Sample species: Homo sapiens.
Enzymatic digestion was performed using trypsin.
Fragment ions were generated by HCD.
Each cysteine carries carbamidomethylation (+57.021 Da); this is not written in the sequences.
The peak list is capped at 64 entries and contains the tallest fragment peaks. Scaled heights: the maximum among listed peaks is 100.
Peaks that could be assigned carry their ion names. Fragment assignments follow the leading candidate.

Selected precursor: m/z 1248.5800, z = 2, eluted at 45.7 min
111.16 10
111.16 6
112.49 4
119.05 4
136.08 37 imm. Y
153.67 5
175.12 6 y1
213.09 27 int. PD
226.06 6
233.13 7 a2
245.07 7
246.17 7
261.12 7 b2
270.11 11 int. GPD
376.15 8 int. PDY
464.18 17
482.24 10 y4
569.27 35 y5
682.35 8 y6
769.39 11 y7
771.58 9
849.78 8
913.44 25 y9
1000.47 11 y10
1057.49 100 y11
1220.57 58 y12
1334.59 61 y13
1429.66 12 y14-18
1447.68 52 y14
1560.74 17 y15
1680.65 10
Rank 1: YPNGPDYQLLNYGSGSSLSGSYR via the M+1 peak
Reliability: 0.75
Close rivals: YPN(deam)GPDYQLLNYGSGSSLSGSYR (0.10)
Either deamidation, or the instrument picked a heavier isotope.
Protein: Homeobox protein Hox-B5 (HOXB5, P09067); Position in protein: 13-35; Protein's organism: Homo sapiens